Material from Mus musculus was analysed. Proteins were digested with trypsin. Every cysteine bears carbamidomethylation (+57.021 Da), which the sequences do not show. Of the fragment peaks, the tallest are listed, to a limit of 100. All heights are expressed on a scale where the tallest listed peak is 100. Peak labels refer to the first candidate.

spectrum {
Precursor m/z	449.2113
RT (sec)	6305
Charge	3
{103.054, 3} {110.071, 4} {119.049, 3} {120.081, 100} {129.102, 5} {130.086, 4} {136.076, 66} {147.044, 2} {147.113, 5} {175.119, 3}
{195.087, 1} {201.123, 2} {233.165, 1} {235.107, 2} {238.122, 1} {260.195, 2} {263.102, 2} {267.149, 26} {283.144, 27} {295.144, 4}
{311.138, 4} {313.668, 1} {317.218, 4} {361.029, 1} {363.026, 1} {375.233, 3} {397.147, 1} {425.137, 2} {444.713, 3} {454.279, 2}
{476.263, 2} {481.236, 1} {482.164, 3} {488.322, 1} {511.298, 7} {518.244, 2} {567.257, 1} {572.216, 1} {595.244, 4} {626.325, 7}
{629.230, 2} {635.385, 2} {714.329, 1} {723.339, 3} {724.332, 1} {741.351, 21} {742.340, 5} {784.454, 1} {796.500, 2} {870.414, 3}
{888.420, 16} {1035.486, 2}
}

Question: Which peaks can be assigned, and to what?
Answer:
ion	m/z
y1+	147.113
y2+	260.195
y3+	317.218
y4+	454.279
y5+	511.298
y6+	626.325
y6++	313.668
y7+	741.351
y8+	888.420
y8++	444.713
y9+	1035.486
y9++	518.244
b2+	311.138
y1-H2O+	129.102
y1-NH3+	130.086
y7-H2O+	723.339
y7-NH3+	724.332
y8-H2O+	870.414
a2+	283.144
internal GH	195.087
internal FD-CO	235.107
internal FD	263.102
internal FF-CO	267.149
internal FF	295.144
internal DDGH	425.137
imm H	110.071
imm F	120.081
imm Y	136.076

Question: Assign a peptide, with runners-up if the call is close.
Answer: YFFFDDGHGLK
Assignment confidence: very high